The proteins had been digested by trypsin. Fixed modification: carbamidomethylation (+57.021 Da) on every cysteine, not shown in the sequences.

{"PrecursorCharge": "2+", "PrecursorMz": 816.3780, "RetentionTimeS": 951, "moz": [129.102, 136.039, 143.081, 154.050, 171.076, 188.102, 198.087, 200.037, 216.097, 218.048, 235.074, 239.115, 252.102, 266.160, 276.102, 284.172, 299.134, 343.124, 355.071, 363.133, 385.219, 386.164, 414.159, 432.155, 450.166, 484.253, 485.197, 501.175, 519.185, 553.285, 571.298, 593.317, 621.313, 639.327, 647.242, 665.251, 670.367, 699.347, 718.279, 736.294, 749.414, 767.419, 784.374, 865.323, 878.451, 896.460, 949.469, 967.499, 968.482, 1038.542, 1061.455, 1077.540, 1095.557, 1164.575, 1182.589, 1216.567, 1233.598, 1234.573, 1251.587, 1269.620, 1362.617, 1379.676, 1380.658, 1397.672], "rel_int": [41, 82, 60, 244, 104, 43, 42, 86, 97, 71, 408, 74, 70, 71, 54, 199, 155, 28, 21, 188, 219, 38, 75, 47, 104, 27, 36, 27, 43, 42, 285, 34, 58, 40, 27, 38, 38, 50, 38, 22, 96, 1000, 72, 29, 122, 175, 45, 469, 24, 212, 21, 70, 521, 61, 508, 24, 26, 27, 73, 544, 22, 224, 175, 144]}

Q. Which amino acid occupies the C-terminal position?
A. Lysine (K)

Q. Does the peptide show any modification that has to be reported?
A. Yes (oxidation on M2).

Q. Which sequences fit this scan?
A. SM[Oxidation]QSSGAAEPVWTHK - confident, 99%

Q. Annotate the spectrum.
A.
129.102: y_1-H2O
143.081: internal-AA
171.076: b_2-CH4SO
188.102: internal-QS-CO
198.087: internal-QS-H2O
216.097: internal-QS
235.074: b_2
239.115: internal-TH
266.160: y_2-H2O
276.102: internal-M[Oxidation]Q
284.172: y_2
299.134: b_3-CH4SO
363.133: b_3
385.219: y_3
386.164: b_4-CH4SO
432.155: b_4-H2O
450.166: b_4
484.253: y_8 2+
519.185: b_5-H2O
553.285: y_4-H2O
571.298: y_4
621.313: internal-PVWTH
647.242: b_7-H2O
665.251: b_7
670.367: y_5
699.347: y_13 2+
718.279: b_8-H2O
736.294: b_8
749.414: y_6-H2O
767.419: y_6
784.374: parent-CH4SO 2+
878.451: y_7-H2O
896.460: y_7
967.499: y_8
1038.542: y_9
1061.455: b_11
1077.540: y_10-H2O
1095.557: y_10
1164.575: y_11-H2O
1182.589: y_11
1269.620: y_12
1379.676: y_13-H2O
1380.658: y_13-NH3
1397.672: y_13

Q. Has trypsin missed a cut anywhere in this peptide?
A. None.

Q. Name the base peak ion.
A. The ion observed at m/z 767.419 is y_6. It represents the last 6 residues (PVWTHK), charge 1+.